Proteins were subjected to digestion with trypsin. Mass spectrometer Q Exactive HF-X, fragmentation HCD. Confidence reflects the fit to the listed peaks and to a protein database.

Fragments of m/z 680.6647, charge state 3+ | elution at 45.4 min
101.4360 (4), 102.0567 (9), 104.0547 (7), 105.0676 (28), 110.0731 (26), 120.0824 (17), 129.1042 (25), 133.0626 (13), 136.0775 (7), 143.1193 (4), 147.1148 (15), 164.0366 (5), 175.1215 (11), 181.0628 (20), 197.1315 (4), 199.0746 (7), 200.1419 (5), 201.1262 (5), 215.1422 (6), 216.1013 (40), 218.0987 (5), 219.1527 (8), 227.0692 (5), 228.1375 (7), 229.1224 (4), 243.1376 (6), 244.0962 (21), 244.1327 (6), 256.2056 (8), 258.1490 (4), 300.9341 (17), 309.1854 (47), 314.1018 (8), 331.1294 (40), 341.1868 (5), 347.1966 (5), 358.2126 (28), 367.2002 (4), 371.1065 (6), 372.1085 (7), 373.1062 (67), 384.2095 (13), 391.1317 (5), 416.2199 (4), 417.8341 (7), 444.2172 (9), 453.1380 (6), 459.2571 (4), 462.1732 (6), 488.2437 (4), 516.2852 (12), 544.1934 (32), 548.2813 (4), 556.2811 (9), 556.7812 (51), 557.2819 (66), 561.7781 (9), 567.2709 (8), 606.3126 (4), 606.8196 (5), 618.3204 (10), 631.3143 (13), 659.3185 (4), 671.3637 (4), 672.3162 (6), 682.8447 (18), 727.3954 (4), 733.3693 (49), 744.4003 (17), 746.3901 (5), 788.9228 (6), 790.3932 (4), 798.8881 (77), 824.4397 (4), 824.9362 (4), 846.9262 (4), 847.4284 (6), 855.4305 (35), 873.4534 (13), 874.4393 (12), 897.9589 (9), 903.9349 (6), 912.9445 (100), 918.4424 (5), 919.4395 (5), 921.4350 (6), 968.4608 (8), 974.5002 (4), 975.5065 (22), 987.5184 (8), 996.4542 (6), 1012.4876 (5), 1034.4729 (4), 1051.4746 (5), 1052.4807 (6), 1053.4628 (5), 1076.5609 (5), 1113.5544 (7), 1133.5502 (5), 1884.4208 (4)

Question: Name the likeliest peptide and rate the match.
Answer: SQDLMTELNC[Carbamidomethyl]SESTIRR, probability 0.99

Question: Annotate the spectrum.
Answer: {"102.0567": "imm E", "104.0547": "imm M", "175.1215": "y1", "199.0746": "b2-NH3", "216.1013": "b2", "314.1018": "b3-NH3", "331.1294": "b3", "416.2199": "a4", "444.2172": "b4", "561.7781": "y9 2+", "618.3204": "y10 2+", "682.8447": "y11 2+", "733.3693": "y12 2+", "798.8881": "y13 2+", "846.9262": "y14-NH3 2+", "847.4284": "y14-NH3 2+ isotope", "855.4305": "y14 2+", "903.9349": "y15-H2O 2+", "912.9445": "y15 2+", "918.4424": "b8", "919.4395": "b8 isotope", "968.4608": "y16-NH3 2+"}
Probably mixed in: DQM[Oxidation]AIDKTMIELDGTPNK (3+), giving y1 147.1148, b2 244.0962, y3 358.2126, b3 391.1317, b4 462.1732, y5 516.2852, y6 631.3143, y7 744.4003